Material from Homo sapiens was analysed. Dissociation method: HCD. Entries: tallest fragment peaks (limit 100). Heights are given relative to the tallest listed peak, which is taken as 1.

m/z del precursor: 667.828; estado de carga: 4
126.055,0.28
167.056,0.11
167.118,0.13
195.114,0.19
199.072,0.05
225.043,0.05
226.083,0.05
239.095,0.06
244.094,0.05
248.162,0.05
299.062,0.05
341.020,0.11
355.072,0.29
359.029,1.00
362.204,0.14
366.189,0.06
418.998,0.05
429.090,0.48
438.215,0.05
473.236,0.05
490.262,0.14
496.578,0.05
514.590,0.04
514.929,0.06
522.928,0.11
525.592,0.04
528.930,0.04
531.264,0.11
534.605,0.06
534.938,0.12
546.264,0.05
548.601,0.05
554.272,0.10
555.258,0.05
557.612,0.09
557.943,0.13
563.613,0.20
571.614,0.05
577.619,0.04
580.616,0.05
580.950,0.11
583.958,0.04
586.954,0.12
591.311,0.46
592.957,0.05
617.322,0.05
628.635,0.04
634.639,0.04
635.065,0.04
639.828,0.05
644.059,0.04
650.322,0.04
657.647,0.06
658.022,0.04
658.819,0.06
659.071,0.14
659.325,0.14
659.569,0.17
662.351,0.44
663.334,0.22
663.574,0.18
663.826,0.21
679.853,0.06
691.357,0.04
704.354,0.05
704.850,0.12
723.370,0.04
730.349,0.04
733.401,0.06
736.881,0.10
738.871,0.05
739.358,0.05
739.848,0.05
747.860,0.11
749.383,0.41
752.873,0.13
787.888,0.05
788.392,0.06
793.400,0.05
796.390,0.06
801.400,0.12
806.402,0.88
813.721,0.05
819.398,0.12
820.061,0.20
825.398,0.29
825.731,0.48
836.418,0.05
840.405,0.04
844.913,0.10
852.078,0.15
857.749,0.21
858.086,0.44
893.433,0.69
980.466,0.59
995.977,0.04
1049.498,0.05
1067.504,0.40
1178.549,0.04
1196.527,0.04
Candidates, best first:
  PPPPRPVADKDTSNESSSGSATQNTK (confidence 99%)
Modifications: none
Calculated monoisotopic mass: 2667.2736 Da
Share of listed intensity explained: 53%
Protein: Muscarinic acetylcholine receptor M4 (CHRM4, P08173)
Protein positions: 281-306
Neutral mass: 2667.283 Da
Residues whose order the peaks leave open: P3-S13, T25-K26
Fragment annotation: 248.162 is y2, 362.204 is y3, 490.262 is y4, 591.311 is y5, 662.351 is y6, 749.383 is y7, 806.402 is y8, 893.433 is y9, 980.466 is y10, 1067.504 is y11, 1196.527 is y12, 825.398 is y24(3+), 857.749 is y25(3+), 195.114 is b2, 679.853 is b13(2+), 736.881 is b14(2+), 801.400 is b15(2+), 534.605 is b15(3+), 844.913 is b16(2+), 563.613 is b16(3+), 473.236 is y4-NH3, 366.189 is y7-H2O(2+), 788.392 is y8-H2O, 438.215 is y9-H2O(2+), 1049.498 is y11-H2O, 167.118 is a2, 663.574 is p-NH3(4+), 226.083 is int NE-H2O, 244.094 is int NE, 534.938 is b15(3+) iso1, 663.826 is p-NH3(4+) iso1, 825.731 is y24(3+) iso1, 858.086 is y25(3+) iso1